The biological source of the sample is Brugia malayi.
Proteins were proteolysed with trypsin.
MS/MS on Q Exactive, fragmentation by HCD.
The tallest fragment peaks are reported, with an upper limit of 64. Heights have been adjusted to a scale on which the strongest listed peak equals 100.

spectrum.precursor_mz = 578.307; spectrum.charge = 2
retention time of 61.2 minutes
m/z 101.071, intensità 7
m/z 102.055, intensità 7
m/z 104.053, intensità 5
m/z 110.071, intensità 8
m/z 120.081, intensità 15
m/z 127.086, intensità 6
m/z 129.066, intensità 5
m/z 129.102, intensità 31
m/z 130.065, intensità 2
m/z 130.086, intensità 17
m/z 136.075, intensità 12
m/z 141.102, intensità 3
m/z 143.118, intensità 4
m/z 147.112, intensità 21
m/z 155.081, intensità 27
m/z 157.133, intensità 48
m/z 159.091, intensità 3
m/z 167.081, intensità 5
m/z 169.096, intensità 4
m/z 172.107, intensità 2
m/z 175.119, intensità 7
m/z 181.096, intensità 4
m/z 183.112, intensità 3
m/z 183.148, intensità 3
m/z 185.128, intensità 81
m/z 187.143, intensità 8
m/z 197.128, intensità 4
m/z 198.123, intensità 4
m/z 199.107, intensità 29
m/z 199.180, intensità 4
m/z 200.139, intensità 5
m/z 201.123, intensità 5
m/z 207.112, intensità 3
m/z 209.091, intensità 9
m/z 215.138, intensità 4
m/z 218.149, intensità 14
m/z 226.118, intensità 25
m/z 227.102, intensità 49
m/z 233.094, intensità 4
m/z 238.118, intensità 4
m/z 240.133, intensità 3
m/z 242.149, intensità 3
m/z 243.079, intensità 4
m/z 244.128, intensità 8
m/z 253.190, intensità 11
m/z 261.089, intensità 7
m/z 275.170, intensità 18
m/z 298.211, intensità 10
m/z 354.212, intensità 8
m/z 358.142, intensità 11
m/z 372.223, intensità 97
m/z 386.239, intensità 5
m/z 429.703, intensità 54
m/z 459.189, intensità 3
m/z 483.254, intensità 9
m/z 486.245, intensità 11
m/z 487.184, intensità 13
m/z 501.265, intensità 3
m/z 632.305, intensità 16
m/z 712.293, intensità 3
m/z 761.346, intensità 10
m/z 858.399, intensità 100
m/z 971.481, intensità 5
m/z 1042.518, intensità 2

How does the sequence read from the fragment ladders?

The uncharged mass of the precursor at m/z 578.307 (2+) is 1154.599 Da.

The y series goes from the C-terminus, and its starting value is water plus a proton (19.018):
y1 147.112: +128.094 = K
y2 218.149: +71.037 = A
y3 275.170: +57.021 = G
y4 372.223: +97.053 = P
y5 501.265: +129.042 = E
y6 632.305: +131.040 = M
y7 761.346: +129.041 = E
y8 858.399: +97.053 = P
y9 971.481: +113.082 = L/I
y10 1042.518: +71.037 = A
Step from the final y ion to the whole peptide (MH+): 113.09 = L/I

b fragments, read from the N-terminus, starting with one proton (1.007):
b2 185.128: +184.121 = a gap that may be A + L/I (this step gives no order)
b3 298.211: +113.083 = L/I

Calculated mass 1154.601 Da; matched peptide IAIPEMEPGAK. The steps do not tell L from I, so the letters chosen there are not shown by the ladders.

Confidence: 0.99
Assigned peaks:
101.071	internal GA-CO
102.055	immonium E
104.053	immonium M
127.086	internal PG-CO
129.066	internal GA
129.102	y(1)-H2O
130.086	y(1)-NH3
147.112	y(1)
155.081	internal PG
157.133	a(2)
185.128	b(2)
199.107	internal PE-CO
200.139	y(2)-H2O
201.123	y(2)-NH3
209.091	internal PE-H2O
218.149	y(2)
226.118	internal PGA
227.102	internal PE
233.094	internal EM-CO
243.079	internal EM-H2O
261.089	internal EM
275.170	y(3)
298.211	b(3)
354.212	y(4)-H2O
358.142	internal PEM
372.223	y(4)
429.703	y(8)++
483.254	y(5)-H2O
486.245	y(9)++
487.184	internal PEME
501.265	y(5)
632.305	y(6)
761.346	y(7)
858.399	y(8)
971.481	y(9)
1042.518	y(10)